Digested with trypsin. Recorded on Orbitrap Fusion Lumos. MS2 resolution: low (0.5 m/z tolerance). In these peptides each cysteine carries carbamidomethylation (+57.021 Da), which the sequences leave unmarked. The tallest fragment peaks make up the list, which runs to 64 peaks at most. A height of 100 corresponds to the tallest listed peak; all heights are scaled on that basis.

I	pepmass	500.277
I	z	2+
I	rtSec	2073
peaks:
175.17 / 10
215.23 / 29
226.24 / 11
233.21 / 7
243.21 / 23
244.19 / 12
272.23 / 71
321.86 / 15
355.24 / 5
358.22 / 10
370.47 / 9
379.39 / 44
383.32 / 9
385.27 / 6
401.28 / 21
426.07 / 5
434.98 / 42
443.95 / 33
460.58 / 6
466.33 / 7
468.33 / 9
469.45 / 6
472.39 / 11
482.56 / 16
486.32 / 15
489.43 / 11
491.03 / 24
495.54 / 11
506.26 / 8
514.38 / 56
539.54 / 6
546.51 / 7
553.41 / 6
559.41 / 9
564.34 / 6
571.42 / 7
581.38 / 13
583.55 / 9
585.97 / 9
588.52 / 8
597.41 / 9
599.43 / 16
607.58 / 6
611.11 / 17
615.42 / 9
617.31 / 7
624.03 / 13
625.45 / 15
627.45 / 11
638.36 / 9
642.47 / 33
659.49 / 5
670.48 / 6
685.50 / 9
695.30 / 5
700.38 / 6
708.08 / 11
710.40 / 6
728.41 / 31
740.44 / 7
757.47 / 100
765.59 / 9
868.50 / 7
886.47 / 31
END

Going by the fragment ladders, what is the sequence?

A neutral mass of 998.539 Da follows from the precursor at m/z 500.277 with charge 2+.

Starting from water plus a proton (19.018), the y series reads from the C-terminus:
y1 175.17: +156.15 = R
y2 272.23: +97.06 = P
y3 401.28: +129.05 = E
y4 514.38: +113.10 = L/I
y5 642.47: +128.09 = K/Q
y6 757.47: +115.00 = D
y7 886.47: +129.00 = E
Remaining mass between the last y ion and MH+: 113.08 = L/I

The b ions, taken from the N-terminus, build up from a proton (1.007):
b2 243.21: +242.20 = a gap that fits E + L/I, or K/Q + N (order open)
b3 358.22: +115.01 = D
b4 486.32: +128.10 = K/Q
b5 599.43: +113.11 = L/I
b6 728.41: +128.98 = E
Interval from the last b ion to the full peptide (MH+ less H2O): 253.13 = a gap that fits P + R (order open)

Assigned peptide LEDKLEPR, theoretical mass 998.540 Da. Telling L from I or K from Q takes more than these masses.

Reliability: near certain, 99%
Explained peaks: 175.17 y1; 215.23 a2; 243.21 b2; 272.23 y2; 321.86 y5++; 358.22 b3; 379.39 y6++; 401.28 y3; 434.98 y7-H2O++; 443.95 y7++; 468.33 b4-H2O; 486.32 b4; 514.38 y4; 571.42 a5; 581.38 b5-H2O; 599.43 b5; 625.45 y5-NH3; 642.47 y5; 710.40 b6-H2O; 728.41 b6; 740.44 y6-NH3; 757.47 y6; 868.50 y7-H2O; 886.47 y7